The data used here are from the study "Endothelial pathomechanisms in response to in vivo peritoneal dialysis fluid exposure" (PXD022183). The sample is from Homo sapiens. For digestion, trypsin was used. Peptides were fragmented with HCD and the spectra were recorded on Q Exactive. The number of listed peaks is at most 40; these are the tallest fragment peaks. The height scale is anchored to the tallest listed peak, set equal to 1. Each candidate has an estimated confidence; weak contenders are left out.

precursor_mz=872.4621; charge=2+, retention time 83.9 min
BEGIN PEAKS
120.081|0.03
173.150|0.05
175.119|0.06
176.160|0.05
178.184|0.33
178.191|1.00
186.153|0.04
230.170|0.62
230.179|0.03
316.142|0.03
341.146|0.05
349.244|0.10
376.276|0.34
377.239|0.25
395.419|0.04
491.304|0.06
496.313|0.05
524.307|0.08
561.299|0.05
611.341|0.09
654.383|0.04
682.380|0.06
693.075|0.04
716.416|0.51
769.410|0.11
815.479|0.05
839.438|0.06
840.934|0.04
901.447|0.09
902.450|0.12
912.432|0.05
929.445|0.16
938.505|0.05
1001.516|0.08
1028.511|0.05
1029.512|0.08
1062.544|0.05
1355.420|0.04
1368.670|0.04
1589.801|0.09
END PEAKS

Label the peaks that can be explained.
m/z 376.28: y1 +K[TMT6plex]
m/z 491.30: y2 +D
m/z 716.42: y5 +PGA
m/z 815.48: y6 +V
m/z 1062.54: y8 +SC[Carbamidomethyl]
m/z 377.24: b1 +[TMT6plex]-F
m/z 524.31: b2 +F
m/z 611.34: b3 +S
m/z 682.38: b4 +A
m/z 769.41: b5 +S
m/z 929.45: b6 +C[Carbamidomethyl]
m/z 1028.51: b7 +V
m/z 349.24: a1
m/z 496.31: a2
m/z 654.38: a4
m/z 901.45: a6
m/z 341.15: int. PGAD
m/z 120.08: immonium F
m/z 230.17: tag ion

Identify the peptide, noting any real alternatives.
[TMT6plex]-FFSASC[Carbamidomethyl]VPGADK[TMT6plex], probability 99%

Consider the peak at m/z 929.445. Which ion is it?
Ion b6 is the peak at m/z 929.445: the first 6 residues (FFSASC), charge 1+.